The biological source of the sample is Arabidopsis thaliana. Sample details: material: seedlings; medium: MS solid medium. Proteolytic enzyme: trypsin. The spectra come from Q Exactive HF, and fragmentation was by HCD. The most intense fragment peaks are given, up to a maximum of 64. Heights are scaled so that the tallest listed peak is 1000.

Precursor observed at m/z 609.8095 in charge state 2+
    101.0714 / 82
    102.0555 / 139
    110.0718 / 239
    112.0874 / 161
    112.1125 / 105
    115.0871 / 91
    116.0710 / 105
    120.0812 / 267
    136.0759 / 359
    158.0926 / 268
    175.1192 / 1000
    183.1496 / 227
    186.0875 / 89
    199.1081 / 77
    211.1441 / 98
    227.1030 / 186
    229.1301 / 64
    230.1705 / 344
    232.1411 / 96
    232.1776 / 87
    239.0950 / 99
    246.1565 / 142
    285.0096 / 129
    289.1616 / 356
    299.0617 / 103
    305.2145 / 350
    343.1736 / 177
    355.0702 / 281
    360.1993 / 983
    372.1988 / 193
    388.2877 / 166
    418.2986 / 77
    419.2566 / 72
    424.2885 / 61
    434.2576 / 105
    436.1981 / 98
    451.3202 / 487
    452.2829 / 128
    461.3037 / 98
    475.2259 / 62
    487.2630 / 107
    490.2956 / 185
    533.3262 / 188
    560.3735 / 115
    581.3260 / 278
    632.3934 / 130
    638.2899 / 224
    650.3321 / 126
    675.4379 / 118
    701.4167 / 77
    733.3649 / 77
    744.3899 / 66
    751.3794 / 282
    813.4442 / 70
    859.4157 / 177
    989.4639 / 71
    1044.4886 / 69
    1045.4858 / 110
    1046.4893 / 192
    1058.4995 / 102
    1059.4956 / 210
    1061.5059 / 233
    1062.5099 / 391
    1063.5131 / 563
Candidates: {"[+304.2071]-FEYDNAR": "99%"}
Modifications: a TMTpro tag on the N-terminus
Monoisotopic mass: 1217.6001 Da
Error: +3.5 ppm
Explained intensity: 40%
Protein: Lipid phosphate phosphatase gamma (LPPG, Q6NLA5)
Position in protein: 208-214
Species: Arabidopsis thaliana
Measured neutral mass: 1217.604 Da
Peak labels:
- y1, 175.1192
- y3, 360.1993
- imm Y, 136.0759
- intact tag, 305.2145
- b2, 581.3260
- y1-NH3, 158.0926
- imm F, 120.0812
- y5, 638.2899
- y3-NH3, 343.1736
- b4, 859.4157
- imm R-NH3, 112.0874
- y2, 246.1565
- imm E, 102.0555
- b1, 452.2829
- b6, 1044.4886
- b3, 744.3899
- y2-NH3, 229.1301
- y4, 475.2259
- a1, 424.2885